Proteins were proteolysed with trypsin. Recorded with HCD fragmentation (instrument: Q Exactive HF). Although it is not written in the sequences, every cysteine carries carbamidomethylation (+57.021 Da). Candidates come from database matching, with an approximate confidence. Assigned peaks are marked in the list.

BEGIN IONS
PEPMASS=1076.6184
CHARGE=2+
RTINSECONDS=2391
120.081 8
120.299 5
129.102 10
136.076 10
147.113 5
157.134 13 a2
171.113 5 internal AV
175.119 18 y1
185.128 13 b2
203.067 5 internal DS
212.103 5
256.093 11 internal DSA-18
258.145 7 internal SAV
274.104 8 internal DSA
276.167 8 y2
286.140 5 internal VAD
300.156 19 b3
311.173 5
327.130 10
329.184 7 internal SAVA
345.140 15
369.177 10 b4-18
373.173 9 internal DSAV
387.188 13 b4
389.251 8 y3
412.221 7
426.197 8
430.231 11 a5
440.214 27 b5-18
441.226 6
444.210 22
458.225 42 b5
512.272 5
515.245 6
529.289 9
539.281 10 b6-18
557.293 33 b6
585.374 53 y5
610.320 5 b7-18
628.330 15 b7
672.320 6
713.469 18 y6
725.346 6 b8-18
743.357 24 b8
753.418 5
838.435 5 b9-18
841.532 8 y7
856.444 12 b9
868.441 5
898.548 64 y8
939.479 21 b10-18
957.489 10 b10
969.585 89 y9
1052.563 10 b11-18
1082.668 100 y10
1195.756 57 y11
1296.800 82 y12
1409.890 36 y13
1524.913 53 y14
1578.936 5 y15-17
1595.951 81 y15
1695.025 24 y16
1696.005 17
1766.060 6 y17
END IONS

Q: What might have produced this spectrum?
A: ALDSAVADLTIIAGQKPVLTR - secure, 99%

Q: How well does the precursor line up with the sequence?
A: Using the theoretical m/z of 1076.6204, one obtains an error of -1.9 ppm.

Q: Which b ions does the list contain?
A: b2, b3, b4, b5, b6, b7, b8, b9 and b10.

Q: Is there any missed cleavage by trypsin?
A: No, none.

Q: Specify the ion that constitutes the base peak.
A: m/z 1082.668 corresponds to y10, i.e. the last 10 residues (IAGQKPVLTR), charge 1+.